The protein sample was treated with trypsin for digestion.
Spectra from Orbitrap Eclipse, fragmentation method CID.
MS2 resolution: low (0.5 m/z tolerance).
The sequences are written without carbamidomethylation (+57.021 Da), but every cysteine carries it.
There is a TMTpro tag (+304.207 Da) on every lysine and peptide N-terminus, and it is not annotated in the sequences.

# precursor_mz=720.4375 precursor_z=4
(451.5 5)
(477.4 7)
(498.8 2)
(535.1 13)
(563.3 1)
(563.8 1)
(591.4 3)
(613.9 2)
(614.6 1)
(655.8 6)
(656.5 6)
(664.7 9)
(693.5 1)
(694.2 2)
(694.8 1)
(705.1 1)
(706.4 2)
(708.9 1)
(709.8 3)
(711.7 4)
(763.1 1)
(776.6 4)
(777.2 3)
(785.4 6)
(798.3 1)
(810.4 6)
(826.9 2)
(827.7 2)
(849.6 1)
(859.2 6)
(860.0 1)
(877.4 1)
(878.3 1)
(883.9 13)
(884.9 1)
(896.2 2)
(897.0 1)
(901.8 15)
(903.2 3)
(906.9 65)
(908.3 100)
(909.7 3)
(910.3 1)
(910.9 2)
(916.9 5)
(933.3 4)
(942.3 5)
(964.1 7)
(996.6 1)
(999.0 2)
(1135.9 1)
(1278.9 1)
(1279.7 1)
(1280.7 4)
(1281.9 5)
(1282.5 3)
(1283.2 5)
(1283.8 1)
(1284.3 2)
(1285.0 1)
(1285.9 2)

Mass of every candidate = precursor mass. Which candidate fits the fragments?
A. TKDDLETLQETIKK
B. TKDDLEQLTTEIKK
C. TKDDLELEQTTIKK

B, that is, TKDDLEQLTTEIKK.

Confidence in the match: 99%
Peak annotations: 883.9 is y2, 535.1 is b4++, 664.7 is y6++, 477.4 is b3++, 942.3 is b11++, 591.4 is b5++, 826.9 is b9++, 498.8 is y3++, 613.9 is y5++, 884.9 is y2 isotope